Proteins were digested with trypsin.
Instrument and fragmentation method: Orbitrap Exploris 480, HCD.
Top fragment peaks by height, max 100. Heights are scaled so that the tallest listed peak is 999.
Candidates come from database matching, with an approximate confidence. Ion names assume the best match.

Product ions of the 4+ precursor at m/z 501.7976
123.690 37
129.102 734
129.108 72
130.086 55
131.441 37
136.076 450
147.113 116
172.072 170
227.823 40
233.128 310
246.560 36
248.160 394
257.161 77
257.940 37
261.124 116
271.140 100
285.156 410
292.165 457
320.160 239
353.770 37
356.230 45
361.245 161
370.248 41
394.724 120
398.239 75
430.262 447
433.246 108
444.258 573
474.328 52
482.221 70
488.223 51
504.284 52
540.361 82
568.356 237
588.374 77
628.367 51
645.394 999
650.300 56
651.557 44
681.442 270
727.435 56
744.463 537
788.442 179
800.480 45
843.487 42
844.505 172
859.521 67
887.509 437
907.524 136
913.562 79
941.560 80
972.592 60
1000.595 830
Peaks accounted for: 147.113 -> y1 +K, 248.160 -> y2 +T, 361.245 -> y3 +I, 474.328 -> y4 +L, 588.374 -> y5 +N, 645.394 -> y6 +G, 744.463 -> y7 +V, 907.524 -> y8 +Y, 320.160 -> b2 +(+57.02)-VY, 433.246 -> b3 +L, 504.284 -> b4 +A, 788.442 -> b7 +ARG, 394.724 -> b7^2+, 887.509 -> b8 +V, 444.258 -> b8^2+, 1000.595 -> b9 +L, 130.086 -> y1-NH3, 628.367 -> y6-NH3, 727.435 -> y7-NH3, 129.102 -> a1, 292.165 -> a2, 859.521 -> a8, 172.072 -> int. GN, 233.128 -> int. PY-CO, 261.124 -> int. PY, 271.140 -> int. VGN, 285.156 -> int. GNL, 398.239 -> int. GNLI, 136.076 -> imm. Y
Call: (+57.02)-VYLAARGVLPYVGNLITK
Chance of being right: 70%
Precursor neutral mass: 2003.161 Da